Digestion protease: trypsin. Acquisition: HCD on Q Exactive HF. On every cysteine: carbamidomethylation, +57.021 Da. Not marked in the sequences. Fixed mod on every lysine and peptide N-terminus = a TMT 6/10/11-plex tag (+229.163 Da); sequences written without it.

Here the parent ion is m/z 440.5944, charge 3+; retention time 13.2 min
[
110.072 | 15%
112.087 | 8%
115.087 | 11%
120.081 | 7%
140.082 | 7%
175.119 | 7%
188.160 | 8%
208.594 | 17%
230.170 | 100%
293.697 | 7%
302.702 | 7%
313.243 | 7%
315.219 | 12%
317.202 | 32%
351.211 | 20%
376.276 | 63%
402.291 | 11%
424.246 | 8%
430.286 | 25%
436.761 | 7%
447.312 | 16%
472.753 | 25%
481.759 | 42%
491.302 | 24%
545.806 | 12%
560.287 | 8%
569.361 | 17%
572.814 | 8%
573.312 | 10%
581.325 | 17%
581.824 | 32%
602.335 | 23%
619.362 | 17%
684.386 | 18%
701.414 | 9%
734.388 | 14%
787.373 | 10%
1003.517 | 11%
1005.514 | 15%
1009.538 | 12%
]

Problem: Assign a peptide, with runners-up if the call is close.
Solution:
1. SLRDQDK (firm)

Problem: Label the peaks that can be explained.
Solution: 230.170 tag ion, 376.276 y1, 317.202 b1, 430.286 b2, 472.753 b6(2+), 491.302 y2, 602.335 y3-NH3, 351.211 b4(2+), 684.386 b4-NH3, 569.361 b3-NH3, 619.362 y3, 734.388 y4, 402.291 a2, 701.414 b4, 112.087 immonium R-NH3, 293.697 b3(2+)

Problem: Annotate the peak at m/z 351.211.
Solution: That's b4(2+) at m/z 351.211, in other words the first 4 residues (SLRD), charge 2+.

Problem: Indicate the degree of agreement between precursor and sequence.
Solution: theoretical_mz=440.5943; error=+0.2 ppm.